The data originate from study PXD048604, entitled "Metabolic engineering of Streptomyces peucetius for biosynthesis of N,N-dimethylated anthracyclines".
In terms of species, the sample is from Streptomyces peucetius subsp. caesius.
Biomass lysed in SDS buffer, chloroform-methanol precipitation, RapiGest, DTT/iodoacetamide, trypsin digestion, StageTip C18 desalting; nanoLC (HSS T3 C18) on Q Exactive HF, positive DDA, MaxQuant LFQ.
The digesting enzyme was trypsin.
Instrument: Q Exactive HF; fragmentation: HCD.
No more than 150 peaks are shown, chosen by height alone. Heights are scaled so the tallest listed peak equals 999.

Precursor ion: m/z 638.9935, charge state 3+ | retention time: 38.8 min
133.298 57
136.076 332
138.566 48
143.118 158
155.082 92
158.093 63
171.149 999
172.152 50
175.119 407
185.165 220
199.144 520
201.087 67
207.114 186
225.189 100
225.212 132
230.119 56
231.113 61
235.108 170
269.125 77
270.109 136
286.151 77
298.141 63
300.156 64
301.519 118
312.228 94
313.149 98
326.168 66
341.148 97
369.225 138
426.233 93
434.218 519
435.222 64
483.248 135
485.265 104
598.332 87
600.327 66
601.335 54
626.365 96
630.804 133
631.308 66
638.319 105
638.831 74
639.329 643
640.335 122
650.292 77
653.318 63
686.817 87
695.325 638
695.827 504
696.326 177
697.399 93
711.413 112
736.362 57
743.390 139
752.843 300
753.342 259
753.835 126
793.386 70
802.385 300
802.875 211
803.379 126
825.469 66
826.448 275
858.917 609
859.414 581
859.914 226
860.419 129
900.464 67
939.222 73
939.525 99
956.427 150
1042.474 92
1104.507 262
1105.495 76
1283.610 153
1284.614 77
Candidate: VVLVDERPEEVTDMQR
ID confidence: 99%
Modified residues: none | Explained intensity: 51% | Protein match: Transcription termination factor Rho (rho, A0ABY6IBZ3) | Protein positions: 464-479 | Taxon: Streptomyces peucetius | Observed mass: 1913.959 Da | Order taken from the database: P8-V11, T12-D13, M14-Q15
What each peak is: y1-NH3 = 158.093, a2 = 171.149, a2 13C = 172.152, y1 = 175.119, b2 = 199.144, y2-NH3 = 286.151, b3 = 312.228, y3 = 434.218, y3 13C = 435.222, y10++ = 630.804, y10++ 13C = 631.308, y5 = 650.292, y11-NH3++ = 686.817, y11++ = 695.325, y11++ 13C = 695.827, y11++ 13C2 = 696.326, y12++ = 752.843, y12++ 13C = 753.342, y14++ = 858.917, y14++ 13C = 859.414, y14++ 13C2 = 859.914, y14++ 13C3 = 860.419, y9 = 1104.507